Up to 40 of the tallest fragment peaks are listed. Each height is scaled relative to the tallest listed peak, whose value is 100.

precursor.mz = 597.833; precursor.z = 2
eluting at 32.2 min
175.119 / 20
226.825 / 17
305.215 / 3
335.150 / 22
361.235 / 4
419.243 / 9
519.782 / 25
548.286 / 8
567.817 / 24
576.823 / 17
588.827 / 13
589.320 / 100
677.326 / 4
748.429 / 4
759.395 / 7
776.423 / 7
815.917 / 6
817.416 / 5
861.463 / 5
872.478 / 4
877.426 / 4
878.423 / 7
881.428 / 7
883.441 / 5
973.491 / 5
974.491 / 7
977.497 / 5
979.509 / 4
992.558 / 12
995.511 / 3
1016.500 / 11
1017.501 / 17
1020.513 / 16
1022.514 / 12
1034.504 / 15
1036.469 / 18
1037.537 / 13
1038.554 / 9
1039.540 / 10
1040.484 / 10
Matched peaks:
ion	m/z
y1 +R	175.119
y3 +LM	419.243
y4 +E	548.286
y5 +E	677.326
b4	776.423
b4-NH3	759.395
b5-NH3	872.478
a4	748.429
p-H2O 2+	588.827
p-NH3 2+	589.320
tag ion	305.215
Interpretation: (+304.21)-GREELMR
P(correct): 95%
Theoretical neutral mass: 1193.6511 Da
Cleavages seen: 4 of 6
From protein: LPS biosynthesis protein WbpG (wbpG, Q6MME4)
Organism: Bdellovibrio bacteriovorus
Order taken from the database: G1-R2, L5-M6

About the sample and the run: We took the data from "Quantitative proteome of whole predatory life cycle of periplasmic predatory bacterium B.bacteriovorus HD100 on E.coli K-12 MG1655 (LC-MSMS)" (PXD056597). Sample: Bdellovibrio bacteriovorus HD100. Experimental condition: strain: HD100 and K-12 MG1655; material: cell pellet; genotype: wild type; medium: Ca/HEPES buffer. Digestion was done with trypsin. The spectra were recorded on Orbitrap Fusion Lumos.